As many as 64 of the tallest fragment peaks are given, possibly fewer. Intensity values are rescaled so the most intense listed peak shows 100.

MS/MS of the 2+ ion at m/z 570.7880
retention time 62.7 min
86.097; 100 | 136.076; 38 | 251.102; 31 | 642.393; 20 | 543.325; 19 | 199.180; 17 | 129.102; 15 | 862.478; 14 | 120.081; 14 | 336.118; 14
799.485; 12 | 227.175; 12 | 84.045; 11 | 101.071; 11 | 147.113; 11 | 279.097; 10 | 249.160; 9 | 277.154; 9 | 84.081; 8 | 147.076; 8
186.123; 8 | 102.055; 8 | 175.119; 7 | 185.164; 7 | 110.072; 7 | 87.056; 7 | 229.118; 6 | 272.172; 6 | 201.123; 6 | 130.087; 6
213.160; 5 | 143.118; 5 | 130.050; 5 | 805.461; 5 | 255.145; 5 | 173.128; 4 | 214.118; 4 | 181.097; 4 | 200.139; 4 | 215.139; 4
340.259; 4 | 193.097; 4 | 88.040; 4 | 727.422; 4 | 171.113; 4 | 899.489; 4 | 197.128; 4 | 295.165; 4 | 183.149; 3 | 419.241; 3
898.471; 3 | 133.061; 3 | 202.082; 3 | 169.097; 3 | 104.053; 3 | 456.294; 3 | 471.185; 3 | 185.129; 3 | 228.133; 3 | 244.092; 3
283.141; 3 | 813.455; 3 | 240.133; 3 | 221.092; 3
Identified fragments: 175.119 [y(1)], 272.172 [y(2)], 456.294 [y(4)], 543.325 [y(5)], 642.393 [y(6)], 805.461 [y(7)], 862.478 [y(8)], 279.097 [b(2)], 336.118 [b(3)], 255.145 [y(2)-NH3], 88.040 [a(1)], 251.102 [a(2)], 185.129 [int. AI], 193.097 [int. YG-CO], 221.092 [int. YG], 86.097 [immonium L/I], 136.076 [immonium Y]
Possible peptides:
1) DYGYVSAIPR - almost certain, 99%
Modified residues: none
Theoretical neutral mass: 1139.5611 Da
Precursor error: +0.3 ppm
Backbone bonds with an ion: 7 of 9
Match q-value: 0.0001
Observed mass: 1139.561 Da

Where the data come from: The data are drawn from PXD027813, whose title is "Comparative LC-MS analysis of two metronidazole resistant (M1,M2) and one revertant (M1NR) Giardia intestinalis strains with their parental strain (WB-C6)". The biological material was derived from Giardia lamblia ATCC 50803. Recorded for this sample: material: trophozoite cells; medium: TYI-S-33; strain: WB-C6; genotype: parental, metronidazole sensitive. Proteolytic enzyme: trypsin. Setup: Q Exactive Plus, HCD.